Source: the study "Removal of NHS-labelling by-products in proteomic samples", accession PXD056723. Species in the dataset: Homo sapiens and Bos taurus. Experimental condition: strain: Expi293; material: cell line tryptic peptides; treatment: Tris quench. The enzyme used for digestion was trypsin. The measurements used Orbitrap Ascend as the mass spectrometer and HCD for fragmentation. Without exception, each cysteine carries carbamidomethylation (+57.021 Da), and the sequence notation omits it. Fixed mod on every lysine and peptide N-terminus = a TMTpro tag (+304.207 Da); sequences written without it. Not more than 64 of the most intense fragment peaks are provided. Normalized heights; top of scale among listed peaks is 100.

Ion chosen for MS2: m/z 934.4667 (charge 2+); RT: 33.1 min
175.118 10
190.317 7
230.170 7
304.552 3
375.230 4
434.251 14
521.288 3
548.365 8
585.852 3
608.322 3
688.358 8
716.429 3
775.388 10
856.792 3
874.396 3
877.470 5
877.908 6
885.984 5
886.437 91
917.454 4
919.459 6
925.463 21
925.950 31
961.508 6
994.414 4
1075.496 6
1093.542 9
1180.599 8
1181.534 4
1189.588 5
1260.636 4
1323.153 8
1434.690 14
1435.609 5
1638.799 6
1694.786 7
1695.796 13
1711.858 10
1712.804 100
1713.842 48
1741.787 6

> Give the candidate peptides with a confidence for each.
ESSANNSVSPSESLR (confidence 0.99)

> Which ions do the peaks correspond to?
925.950 parent-NH3++, 925.463 parent-H2O++, 1434.690 y14, 434.251 b1, 175.118 y1, 775.388 y7, 1093.542 b8, 688.358 y6, 1180.599 b9, 961.508 y9, 1189.588 y11, 1260.636 y12, 375.230 y3, 521.288 b2, 608.322 b3

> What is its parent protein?
Transducin-like enhancer protein 3 (TLE3, Q04726, Homo sapiens), residues 195 to 209 (other genes whose proteins hold it: 1).

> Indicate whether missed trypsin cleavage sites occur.
There are none.